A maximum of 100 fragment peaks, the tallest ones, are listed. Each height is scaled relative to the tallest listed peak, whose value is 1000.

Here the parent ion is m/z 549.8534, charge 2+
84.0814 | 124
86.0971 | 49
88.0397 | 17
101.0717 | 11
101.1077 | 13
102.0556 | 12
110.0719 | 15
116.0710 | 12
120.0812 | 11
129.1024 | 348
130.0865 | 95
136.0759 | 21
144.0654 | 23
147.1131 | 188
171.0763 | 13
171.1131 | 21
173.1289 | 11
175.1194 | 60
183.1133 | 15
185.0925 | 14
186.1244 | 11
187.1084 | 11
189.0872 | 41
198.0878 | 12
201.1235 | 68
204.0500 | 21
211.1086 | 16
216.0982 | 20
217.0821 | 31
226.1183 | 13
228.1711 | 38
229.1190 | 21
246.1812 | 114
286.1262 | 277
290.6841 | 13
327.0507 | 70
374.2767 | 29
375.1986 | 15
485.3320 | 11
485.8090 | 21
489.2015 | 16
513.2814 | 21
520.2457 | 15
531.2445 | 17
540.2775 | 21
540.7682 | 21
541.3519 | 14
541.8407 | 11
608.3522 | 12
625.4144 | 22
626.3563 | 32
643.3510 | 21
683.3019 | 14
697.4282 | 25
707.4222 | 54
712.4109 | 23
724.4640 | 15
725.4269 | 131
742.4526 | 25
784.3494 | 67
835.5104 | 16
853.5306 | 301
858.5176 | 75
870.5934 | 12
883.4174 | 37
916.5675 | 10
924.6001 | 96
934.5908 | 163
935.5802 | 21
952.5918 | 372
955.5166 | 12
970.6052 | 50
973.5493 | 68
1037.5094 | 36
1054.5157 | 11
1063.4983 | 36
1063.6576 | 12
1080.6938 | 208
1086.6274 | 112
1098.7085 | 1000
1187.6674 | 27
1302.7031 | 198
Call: EVQRIVKVK, probability 99%
Modifications: none
Calculated mass: 1097.6921 Da
Intensity explained: 44%
Bonds covered: 7 of 8
Protein's organism: Homo sapiens
Precursor neutral mass: 1097.692 Da
Order not fixed by the main ion series: Q3-R4
Explained peaks:
147.1131	y1
246.1812	y2
374.2767	y3
870.5934	y7
485.3320	y8++
229.1190	b2
513.2814	b4
626.3563	b5
725.4269	b6
853.5306	b7
952.5918	b8
129.1024	y1-H2O
130.0865	y1-NH3
228.1711	y2-H2O
211.1086	b2-H2O
608.3522	b5-H2O
707.4222	b6-H2O
835.5104	b7-H2O
934.5908	b8-H2O
935.5802	b8-NH3
102.0556	a1
201.1235	a2
924.6001	a8
84.0814	K-NH3 immonium
86.0971	L/I immonium
101.0717	Q immonium
101.1077	K immonium

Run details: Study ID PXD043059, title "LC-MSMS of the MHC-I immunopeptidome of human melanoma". The sample originates from Homo sapiens. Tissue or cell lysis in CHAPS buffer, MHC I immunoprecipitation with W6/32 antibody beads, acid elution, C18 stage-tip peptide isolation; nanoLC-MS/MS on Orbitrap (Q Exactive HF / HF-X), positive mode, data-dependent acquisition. Recorded for this sample: extract: MHC class I immunoprecipitated peptides. No protease was added before measurement.